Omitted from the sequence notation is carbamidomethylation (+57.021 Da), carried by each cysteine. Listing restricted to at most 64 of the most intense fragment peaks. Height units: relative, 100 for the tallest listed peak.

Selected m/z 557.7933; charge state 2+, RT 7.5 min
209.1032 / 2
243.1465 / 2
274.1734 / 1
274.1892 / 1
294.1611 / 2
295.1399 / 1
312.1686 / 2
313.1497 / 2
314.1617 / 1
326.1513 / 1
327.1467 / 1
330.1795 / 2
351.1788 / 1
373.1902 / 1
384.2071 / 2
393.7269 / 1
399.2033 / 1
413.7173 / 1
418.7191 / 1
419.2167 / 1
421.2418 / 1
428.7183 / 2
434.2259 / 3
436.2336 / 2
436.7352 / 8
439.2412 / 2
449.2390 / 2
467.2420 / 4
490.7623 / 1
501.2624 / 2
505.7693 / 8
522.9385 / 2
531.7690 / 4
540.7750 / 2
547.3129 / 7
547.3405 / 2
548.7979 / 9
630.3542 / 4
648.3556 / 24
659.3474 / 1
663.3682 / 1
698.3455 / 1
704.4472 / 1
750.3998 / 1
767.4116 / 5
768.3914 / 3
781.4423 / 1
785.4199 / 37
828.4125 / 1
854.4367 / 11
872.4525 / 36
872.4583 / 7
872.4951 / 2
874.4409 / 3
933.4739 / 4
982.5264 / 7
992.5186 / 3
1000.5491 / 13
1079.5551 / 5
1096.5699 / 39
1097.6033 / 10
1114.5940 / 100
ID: NKSHTLCVR
Reliability: firm
Other contenders: -
Mass error: +0.7 ppm | Intensity explained: 70% | Bonds covered: 7 of 8 | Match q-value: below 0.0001 | Precursor neutral mass: 1113.572 Da
Marked peaks:
243.1465 b2
274.1892 y2
312.1686 b3-18
313.1497 b3-17
326.1513 int SHT
330.1795 b3
384.2071 y6-18(2+)
434.2259 y3
436.7352 y7(2+)
449.2390 b4-18
467.2420 b4
547.3129 y4
548.7979 prec-18(2+)
630.3542 y5-18
648.3556 y5
663.3682 b6-18
767.4116 y6-18
768.3914 y6-17
785.4199 y6
854.4367 y7-18
872.4525 y7
982.5264 y8-18
1000.5491 y8
1114.5940 prec

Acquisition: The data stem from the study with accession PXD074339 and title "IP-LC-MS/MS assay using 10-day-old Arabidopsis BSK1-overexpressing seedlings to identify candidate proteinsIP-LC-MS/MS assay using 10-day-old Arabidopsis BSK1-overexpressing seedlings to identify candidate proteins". Sample source (organism): Arabidopsis thaliana. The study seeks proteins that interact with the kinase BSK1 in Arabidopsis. Sample details: material: seedlings; time: 10 days; extract: anti-GFP immunoprecipitation. Digested with trypsin. Instrument used: timsTOF Pro. Fragmentation used: CID.